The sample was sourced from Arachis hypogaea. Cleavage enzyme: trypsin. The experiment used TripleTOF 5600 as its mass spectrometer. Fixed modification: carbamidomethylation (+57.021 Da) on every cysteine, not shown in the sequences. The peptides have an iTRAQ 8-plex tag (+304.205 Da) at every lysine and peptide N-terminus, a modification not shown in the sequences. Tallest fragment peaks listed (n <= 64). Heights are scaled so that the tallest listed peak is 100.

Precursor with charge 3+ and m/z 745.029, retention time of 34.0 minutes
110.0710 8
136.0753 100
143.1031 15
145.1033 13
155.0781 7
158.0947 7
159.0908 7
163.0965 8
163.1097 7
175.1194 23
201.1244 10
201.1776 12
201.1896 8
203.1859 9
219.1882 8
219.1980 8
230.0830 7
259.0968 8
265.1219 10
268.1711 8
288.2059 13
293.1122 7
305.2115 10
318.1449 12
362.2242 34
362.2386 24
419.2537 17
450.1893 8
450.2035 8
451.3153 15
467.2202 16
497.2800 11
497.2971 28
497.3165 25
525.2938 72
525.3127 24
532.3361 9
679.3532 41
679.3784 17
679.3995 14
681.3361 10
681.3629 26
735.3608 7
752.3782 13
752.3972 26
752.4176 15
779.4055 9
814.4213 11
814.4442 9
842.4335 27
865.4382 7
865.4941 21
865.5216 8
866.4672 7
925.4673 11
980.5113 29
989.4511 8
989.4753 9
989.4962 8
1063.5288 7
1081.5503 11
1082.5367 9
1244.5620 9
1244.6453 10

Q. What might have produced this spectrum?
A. GYPGYM[+15.9949]YTDLATIYER - 99%

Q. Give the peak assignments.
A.
  136.0753 imm Y
  158.0947 y1-NH3
  175.1194 y1
  265.1219 internal-YT
  293.1122 internal-YE
  305.2115 intact tag
  318.1449 internal-YPG
  362.2386 b1
  450.2035 y3-NH3
  467.2202 y3
  497.2971 a2
  525.2938 b2
  679.3784 b4
  681.3629 y5
  735.3608 y6-NH3
  752.3972 y6
  814.4442 a5
  842.4335 b5
  865.4941 y7
  980.5113 y8
  989.4753 b6
  1063.5288 y9-H2O
  1081.5503 y9